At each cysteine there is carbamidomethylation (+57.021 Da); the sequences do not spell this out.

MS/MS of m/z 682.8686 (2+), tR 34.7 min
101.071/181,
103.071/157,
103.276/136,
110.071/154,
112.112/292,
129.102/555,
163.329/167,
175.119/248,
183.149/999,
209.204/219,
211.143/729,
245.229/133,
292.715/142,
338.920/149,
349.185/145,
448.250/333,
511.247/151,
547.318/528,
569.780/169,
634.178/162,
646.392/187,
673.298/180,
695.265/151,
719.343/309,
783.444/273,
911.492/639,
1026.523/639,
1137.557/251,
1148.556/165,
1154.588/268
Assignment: (+26.02)-LAQDGAHVVVSSR (probable)
Theoretical neutral mass: 1363.7208 Da
Matched intensity: 72%
Bonds covered: 10 of 12
Source protein: Dehydrogenase/reductase SDR family member 4 (DHRS4, Q9BTZ2)
Residues: 52-64
Residues whose order the peaks leave open: L1-A2
Annotation: y1 175.12, y3 349.19, y4 448.25, y5 547.32, y6 646.39, y7 783.44, y9 911.49, y10 1026.52, y11 1154.59, b2 211.14, b5 511.25, b7 719.34, y11-NH3 1137.56, a1 112.11, a2 183.15, Q immonium 101.07, H immonium 110.07

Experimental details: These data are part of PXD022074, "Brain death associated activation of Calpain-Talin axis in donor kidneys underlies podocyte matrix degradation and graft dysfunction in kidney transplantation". Sample: Homo sapiens. Experimental condition: run type: fraction series; material: kidney cortex biopsy, pooled; fraction: gel slice 18. Cleaved with trypsin. For these measurements the instrument was Q Exactive HF.